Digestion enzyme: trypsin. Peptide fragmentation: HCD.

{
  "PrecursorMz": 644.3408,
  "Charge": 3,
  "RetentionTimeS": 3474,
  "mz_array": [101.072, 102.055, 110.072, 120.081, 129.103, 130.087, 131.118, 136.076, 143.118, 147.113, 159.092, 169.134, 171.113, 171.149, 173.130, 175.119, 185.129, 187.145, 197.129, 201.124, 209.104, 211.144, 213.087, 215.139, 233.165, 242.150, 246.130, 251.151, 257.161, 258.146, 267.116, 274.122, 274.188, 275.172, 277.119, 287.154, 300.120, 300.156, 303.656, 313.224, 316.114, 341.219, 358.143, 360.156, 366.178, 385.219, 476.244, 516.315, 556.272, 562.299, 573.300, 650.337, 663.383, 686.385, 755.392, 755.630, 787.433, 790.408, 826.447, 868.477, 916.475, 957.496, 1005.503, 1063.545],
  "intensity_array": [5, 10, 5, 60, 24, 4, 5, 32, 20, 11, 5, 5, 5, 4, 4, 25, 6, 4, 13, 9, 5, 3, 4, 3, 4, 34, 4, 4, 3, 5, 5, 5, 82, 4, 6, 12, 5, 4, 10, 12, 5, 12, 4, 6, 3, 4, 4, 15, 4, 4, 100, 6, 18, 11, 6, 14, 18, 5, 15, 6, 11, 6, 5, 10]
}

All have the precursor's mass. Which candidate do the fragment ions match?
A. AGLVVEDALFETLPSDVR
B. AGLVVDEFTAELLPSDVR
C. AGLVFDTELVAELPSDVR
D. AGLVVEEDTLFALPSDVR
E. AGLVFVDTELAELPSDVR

Answer: A

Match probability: 99%
Fragment annotation: 101.07 [a2] | 102.06 [E immonium] | 120.08 [F immonium] | 143.12 [internal GL-CO] | 171.11 [internal GL] | 175.12 [y1] | 185.13 [internal AL] | 187.15 [internal TL-CO] | 197.13 [internal TL-H2O] | 211.14 [internal LP] | 215.14 [internal TL] | 242.15 [b3] | 257.16 [y2-NH3] | 274.19 [y2] | 277.12 [internal FE] | 287.15 [y5 2+] | 300.12 [internal PSD] | 300.16 [internal DAL] | 313.22 [a4] | 316.11 [internal EDA] | 341.22 [b4] | 476.24 [y4] | 556.27 [y5-NH3] | 573.30 [y5] | 686.39 [y6] | 755.39 [b8] | 787.43 [y7] | 868.48 [b9] | 916.48 [y8] | 1063.55 [y9]